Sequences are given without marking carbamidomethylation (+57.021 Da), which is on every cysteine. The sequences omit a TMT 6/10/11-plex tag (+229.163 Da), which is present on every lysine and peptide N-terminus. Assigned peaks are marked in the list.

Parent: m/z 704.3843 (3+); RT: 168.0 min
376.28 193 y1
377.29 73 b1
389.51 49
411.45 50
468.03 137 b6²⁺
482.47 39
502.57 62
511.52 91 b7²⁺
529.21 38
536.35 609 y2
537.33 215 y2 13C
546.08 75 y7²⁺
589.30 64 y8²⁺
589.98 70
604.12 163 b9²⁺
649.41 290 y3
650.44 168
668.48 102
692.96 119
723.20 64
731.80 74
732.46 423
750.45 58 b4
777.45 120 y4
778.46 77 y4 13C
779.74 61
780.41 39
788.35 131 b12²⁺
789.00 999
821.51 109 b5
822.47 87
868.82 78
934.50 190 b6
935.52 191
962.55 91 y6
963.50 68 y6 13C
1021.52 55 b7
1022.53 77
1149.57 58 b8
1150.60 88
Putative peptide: FPFEALSQGQQLCK
Confidence: 99%
Modified residues: only the fixed ones; Precursor mass error: +1.1 ppm; Share of listed intensity explained: 50%; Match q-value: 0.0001; Source protein: Protein FAM76A (FAM76A, Q8TAV0); Neutral mass: 2110.131 Da; Order taken from the database: P2-E4

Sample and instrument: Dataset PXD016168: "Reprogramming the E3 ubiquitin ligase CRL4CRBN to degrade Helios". Source organism: Homo sapiens. The sample: run type: fraction series; strain: Jurkat; material: cells; health: T-cell acute lymphoblastic leukemia cell line; time: 4 hours; tmt channels: vehicle (DMSO) x3, ALV1 1 µM, ALV2 1 µM; fraction: 3. Digested with trypsin. MS2 spectra: CID, acquired on Orbitrap Fusion Lumos. Fragments were measured at unit resolution, so match them within 0.5 m/z.